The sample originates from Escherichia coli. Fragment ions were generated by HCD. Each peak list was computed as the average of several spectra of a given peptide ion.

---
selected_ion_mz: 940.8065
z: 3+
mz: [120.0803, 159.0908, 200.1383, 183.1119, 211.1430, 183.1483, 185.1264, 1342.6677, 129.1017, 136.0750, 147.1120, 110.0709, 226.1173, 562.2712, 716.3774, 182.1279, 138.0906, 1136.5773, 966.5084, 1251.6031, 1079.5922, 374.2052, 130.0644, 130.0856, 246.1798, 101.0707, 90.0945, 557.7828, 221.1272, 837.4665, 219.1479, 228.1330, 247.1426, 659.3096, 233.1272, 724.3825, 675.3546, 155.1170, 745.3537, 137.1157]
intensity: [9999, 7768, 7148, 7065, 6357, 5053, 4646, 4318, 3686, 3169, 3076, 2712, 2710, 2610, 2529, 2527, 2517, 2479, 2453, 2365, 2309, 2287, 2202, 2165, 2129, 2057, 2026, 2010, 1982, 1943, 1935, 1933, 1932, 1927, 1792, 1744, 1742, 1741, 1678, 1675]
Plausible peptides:
  QVPQAQHISLTNF[Deamidated]LDSGLYTSLTER[Deamidated] (confidence 50%)
  LDEIDRVSGQTQFNGVNVLAKNGSMK (confidence 10%)
More than one sequence is compatible with the scan.
Fragment ions (top candidate): b2 = 228.1330 | y8-NH3 = 966.5084 | b13-H2O²⁺ = 724.3825 | a1 = 101.0707 | a2 = 200.1383 | internal PQAQH = 562.2712 | internal PQAQHI = 675.3546 | Imm-H = 110.0709 | Imm-F = 120.0803 | Imm-Y = 136.0750